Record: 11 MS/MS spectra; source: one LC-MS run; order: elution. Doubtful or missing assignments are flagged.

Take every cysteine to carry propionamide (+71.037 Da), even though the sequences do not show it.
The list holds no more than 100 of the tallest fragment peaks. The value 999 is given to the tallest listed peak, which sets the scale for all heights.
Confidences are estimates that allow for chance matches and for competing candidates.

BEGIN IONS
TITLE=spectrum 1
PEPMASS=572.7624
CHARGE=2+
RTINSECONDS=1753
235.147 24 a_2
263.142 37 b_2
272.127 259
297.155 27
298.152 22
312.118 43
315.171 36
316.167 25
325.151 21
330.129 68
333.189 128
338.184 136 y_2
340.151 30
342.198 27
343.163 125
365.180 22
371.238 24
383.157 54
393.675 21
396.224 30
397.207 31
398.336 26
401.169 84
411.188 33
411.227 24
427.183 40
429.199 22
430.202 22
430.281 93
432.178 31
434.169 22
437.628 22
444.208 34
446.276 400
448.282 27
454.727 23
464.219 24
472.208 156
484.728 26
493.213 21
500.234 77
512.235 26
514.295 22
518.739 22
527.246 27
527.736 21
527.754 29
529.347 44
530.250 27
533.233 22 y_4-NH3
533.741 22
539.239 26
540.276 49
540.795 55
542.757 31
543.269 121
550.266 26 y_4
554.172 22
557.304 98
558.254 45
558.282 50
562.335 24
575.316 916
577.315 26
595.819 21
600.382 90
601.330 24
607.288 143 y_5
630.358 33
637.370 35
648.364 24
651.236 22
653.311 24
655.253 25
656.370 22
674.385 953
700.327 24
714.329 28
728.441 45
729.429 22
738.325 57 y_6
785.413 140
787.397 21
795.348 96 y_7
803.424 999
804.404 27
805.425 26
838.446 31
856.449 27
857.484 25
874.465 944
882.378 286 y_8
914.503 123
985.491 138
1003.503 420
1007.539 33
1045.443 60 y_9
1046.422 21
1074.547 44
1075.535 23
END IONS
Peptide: VYSGMGPDYR
Confidence: highly likely
Chemical formula: C50H73N13O16S
Explained intensity: 10%

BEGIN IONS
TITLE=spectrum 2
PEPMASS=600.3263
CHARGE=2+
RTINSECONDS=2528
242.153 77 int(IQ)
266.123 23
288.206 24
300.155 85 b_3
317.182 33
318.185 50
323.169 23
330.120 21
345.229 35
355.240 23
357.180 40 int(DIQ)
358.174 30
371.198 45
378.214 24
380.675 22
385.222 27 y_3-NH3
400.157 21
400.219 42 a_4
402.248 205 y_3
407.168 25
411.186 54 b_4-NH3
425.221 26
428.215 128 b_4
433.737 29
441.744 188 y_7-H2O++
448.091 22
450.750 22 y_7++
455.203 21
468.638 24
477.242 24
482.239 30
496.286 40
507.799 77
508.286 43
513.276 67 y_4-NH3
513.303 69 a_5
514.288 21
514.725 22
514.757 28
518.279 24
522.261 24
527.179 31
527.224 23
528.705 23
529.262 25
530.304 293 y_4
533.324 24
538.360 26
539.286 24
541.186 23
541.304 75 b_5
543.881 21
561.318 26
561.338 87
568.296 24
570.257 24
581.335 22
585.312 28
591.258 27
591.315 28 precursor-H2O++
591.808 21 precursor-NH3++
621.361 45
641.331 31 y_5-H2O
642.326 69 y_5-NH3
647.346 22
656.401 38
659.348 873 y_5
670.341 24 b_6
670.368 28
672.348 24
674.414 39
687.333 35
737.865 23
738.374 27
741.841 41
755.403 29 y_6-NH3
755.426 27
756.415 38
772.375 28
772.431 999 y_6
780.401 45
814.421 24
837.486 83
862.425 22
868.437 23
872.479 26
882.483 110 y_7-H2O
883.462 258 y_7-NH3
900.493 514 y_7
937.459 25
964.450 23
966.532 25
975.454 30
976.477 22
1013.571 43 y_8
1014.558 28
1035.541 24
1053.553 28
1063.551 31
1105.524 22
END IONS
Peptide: ADIQIEQLNR
Confidence: almost certain
Chemical formula: C50H86N16O18
Explained intensity: 66%

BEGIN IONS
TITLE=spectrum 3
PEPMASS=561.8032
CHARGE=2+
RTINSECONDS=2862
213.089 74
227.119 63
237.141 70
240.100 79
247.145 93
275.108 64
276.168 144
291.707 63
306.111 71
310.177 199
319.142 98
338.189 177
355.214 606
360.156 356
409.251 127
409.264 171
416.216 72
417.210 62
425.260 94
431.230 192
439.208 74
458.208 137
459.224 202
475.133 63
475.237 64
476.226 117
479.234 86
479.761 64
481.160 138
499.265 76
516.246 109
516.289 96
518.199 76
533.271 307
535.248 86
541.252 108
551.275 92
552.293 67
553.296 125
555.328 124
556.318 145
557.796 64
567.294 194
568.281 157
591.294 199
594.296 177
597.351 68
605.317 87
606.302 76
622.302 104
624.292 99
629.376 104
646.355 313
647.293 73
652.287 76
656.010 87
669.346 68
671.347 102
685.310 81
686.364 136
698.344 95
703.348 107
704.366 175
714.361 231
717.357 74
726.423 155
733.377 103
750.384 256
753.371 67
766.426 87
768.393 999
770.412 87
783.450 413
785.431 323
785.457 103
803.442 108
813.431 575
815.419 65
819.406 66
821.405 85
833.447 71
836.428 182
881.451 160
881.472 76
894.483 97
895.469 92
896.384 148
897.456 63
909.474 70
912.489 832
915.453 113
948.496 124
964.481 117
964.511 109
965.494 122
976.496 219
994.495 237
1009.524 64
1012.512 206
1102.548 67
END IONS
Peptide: none found

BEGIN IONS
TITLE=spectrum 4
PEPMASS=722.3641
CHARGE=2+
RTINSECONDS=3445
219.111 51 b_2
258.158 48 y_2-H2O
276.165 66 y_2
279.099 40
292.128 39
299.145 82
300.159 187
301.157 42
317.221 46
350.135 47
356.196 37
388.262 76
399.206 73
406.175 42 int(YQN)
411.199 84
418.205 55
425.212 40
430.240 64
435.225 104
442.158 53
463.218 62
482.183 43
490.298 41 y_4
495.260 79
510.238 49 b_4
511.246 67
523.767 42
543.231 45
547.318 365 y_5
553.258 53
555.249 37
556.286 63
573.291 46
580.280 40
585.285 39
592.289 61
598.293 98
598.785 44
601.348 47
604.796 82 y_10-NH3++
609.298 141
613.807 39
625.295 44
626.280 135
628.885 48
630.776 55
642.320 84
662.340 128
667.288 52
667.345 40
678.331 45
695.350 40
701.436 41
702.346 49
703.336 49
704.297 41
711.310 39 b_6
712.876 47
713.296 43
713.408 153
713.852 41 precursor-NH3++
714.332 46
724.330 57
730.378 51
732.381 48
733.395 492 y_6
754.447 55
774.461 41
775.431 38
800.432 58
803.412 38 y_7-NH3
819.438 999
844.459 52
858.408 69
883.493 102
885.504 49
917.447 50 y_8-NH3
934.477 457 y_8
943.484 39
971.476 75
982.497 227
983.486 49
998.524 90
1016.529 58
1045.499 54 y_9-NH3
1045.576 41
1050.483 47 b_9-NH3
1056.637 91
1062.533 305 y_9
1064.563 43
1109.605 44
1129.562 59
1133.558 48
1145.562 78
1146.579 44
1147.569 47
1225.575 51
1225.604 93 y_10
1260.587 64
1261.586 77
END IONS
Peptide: FAYQNSWGLTTR
Confidence: highly likely
Chemical formula: C66H94N18O19
Explained intensity: 28%

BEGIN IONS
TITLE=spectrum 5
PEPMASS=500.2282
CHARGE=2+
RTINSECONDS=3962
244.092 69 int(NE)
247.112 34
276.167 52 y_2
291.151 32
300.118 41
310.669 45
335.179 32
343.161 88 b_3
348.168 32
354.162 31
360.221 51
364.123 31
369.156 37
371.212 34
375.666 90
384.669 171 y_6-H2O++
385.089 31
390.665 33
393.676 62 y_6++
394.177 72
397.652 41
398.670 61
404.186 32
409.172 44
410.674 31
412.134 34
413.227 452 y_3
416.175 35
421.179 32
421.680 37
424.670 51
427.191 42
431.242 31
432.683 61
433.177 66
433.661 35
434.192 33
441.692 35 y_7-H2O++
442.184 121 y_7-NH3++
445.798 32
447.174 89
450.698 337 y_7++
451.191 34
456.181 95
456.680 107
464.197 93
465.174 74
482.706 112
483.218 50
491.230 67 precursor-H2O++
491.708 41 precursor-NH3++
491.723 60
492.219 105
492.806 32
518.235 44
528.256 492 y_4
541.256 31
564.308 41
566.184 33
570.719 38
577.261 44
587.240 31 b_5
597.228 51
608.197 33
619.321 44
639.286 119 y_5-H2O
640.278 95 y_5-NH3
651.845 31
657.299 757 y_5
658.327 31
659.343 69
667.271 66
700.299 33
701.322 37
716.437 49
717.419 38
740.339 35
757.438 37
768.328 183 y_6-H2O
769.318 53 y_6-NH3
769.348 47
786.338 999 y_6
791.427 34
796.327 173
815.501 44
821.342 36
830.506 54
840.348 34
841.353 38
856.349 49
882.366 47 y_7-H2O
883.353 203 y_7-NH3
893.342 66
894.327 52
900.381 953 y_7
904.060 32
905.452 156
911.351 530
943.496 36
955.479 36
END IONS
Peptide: VNEEDHTR
Confidence: almost certain
Chemical formula: C39H62N14O17
Explained intensity: 55%

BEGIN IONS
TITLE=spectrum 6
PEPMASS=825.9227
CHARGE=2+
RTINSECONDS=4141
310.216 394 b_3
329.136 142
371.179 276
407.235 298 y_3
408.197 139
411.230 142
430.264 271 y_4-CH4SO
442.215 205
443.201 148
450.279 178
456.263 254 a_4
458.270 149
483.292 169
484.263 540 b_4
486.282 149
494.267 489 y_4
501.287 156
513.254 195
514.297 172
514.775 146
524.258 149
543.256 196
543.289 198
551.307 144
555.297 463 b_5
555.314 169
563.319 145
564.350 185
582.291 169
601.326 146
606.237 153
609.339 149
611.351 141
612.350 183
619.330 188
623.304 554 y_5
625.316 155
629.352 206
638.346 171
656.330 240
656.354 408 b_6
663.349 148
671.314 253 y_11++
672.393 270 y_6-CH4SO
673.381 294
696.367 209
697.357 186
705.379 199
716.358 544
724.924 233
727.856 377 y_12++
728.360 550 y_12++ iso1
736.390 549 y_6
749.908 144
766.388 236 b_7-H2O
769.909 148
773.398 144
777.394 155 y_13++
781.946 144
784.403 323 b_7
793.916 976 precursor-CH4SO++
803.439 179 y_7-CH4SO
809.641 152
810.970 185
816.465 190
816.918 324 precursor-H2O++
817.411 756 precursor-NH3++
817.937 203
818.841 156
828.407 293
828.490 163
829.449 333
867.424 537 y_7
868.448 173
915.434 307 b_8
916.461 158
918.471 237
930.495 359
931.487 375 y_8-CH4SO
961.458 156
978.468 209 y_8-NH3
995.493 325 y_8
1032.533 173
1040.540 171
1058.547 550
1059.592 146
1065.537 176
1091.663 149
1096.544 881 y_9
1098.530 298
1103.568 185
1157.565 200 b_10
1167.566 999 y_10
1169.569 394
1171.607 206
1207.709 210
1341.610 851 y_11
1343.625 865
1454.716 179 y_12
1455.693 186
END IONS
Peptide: PVICATQMLESM[Oxidation]IK
Confidence: almost certain
Chemical formula: C70H123N17O22S3
Explained intensity: 49%

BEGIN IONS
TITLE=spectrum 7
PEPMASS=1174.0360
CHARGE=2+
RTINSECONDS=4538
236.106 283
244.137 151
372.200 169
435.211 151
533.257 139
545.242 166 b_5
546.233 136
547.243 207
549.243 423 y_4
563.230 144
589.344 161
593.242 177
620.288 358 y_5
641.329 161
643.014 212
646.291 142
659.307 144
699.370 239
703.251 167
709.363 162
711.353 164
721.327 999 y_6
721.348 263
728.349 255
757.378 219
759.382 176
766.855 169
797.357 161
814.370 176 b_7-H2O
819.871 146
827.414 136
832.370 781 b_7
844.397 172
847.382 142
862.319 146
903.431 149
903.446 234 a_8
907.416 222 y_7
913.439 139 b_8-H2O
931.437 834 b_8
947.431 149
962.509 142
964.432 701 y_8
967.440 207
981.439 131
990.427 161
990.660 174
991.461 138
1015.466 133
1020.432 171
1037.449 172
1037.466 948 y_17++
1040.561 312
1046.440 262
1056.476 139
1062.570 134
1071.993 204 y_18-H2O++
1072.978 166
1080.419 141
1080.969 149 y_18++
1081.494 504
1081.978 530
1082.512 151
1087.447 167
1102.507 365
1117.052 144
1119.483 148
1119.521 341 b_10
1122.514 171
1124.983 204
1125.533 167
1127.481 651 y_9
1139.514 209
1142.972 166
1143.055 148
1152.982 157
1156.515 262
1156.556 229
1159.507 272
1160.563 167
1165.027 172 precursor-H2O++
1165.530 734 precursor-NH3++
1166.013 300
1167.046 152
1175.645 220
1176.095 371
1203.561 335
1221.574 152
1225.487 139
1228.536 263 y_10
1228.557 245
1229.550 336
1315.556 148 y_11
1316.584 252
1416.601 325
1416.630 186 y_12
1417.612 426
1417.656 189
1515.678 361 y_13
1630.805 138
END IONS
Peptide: VSSPCCIVTSTYGWTANMER
Confidence: almost certain
Chemical formula: C99H155N27O33S3
Explained intensity: 37%

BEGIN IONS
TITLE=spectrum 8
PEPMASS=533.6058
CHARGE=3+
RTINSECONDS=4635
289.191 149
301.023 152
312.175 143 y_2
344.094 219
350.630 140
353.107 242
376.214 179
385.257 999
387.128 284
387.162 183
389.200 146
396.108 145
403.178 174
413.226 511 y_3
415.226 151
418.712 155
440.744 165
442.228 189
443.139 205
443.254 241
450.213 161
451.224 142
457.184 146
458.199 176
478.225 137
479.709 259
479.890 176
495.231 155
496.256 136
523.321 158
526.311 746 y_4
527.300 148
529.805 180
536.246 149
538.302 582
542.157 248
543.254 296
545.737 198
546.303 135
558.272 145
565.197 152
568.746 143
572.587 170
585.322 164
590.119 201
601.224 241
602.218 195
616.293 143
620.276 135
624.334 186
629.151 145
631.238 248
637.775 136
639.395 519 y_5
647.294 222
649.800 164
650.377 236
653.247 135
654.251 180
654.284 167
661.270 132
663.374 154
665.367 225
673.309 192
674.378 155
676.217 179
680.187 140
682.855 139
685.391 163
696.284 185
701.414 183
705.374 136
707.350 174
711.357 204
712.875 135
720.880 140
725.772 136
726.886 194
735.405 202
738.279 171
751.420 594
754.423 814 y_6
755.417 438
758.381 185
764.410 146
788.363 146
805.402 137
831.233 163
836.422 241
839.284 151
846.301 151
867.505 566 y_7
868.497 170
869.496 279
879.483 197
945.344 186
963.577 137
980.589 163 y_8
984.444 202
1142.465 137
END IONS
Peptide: GTDEDTIIDIITHR
Confidence: almost certain
Chemical formula: C67H111N19O26
Explained intensity: 16%

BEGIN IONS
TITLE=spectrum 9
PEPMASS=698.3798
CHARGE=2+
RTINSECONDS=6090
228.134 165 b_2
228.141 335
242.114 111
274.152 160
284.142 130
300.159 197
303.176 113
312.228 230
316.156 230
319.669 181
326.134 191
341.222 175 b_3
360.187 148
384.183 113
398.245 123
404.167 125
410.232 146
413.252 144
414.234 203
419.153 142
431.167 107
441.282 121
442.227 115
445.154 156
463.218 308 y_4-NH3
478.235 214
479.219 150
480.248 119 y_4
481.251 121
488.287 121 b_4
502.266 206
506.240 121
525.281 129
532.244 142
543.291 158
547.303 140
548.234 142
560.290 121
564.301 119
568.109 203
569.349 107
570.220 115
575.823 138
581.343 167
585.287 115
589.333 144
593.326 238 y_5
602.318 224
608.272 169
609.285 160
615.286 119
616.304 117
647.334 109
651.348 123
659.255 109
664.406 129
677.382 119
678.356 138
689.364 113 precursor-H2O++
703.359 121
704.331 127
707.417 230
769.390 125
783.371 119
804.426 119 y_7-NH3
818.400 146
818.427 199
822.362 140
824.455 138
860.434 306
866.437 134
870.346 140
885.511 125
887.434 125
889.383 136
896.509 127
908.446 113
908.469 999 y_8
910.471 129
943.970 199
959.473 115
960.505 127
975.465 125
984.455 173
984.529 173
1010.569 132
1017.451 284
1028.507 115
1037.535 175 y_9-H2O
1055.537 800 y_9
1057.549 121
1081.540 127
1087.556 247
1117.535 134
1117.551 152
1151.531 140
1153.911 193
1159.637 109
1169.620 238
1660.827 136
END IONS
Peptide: LNIFSDILADFK
Confidence: more likely than not

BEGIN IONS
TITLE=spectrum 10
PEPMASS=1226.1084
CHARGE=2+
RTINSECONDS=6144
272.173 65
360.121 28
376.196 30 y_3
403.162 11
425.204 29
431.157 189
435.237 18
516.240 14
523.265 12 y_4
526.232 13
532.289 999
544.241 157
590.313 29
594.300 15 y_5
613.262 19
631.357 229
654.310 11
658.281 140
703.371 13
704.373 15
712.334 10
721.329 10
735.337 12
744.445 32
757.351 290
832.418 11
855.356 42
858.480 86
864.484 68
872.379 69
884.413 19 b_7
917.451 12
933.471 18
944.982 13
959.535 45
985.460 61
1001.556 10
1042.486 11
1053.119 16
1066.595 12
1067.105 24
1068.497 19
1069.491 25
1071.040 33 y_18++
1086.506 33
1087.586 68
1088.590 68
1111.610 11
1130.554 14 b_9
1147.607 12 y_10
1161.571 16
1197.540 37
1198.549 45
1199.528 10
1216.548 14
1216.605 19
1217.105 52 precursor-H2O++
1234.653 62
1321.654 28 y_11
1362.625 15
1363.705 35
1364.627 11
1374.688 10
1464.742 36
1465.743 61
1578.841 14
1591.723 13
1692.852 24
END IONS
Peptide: FYPLDFTFVCPTEIIAFSNR
Confidence: highly likely
Chemical formula: C117H167N25O31S
Explained intensity: 6%

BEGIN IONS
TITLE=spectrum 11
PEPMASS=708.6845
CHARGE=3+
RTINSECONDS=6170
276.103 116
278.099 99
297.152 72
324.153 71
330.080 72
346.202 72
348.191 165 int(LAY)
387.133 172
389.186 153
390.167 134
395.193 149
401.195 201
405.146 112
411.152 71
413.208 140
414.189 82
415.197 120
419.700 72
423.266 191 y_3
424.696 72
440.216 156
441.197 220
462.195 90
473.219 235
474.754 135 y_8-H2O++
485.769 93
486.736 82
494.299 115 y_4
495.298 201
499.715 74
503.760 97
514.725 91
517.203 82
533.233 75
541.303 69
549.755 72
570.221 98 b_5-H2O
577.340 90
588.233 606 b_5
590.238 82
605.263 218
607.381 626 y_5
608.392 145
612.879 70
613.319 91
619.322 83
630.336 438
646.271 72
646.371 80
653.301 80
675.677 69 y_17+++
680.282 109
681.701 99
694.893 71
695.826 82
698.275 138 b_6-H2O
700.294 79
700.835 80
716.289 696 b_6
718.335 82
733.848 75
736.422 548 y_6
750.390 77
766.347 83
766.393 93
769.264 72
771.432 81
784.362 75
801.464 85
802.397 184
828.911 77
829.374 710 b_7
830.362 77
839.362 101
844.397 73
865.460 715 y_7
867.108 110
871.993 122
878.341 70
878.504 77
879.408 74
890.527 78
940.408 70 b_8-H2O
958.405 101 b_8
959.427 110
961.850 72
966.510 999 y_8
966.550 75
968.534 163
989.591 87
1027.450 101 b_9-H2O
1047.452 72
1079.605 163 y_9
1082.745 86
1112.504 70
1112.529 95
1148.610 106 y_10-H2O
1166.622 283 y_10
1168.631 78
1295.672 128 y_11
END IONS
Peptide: [Formyl]-ADLEMQIESLTEELAYLK
Confidence: more likely than not

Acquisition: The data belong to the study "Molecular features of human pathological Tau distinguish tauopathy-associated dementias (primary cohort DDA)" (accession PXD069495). Taxon: Homo sapiens. Pathological Tau was isolated from post-mortem brains of people with different tauopathies (Alzheimer disease, familial AD, chronic traumatic encephalopathy, corticobasal degeneration, Pick's disease, progressive supranuclear palsy, dementia with Lewy bodies) and healthy controls to map disease-specific post-translational modifications. This subset holds data-dependent acquisition runs of sarkosyl-insoluble Tau fractions from Alzheimer disease and chronic traumatic encephalopathy cases. Sample conditions: material: cerebral cortex; clinical group: chronic traumatic encephalopathy; extract: sarkosyl-insoluble fraction. Cleaved with trypsin. Mass spectrometer used: timsTOF Pro.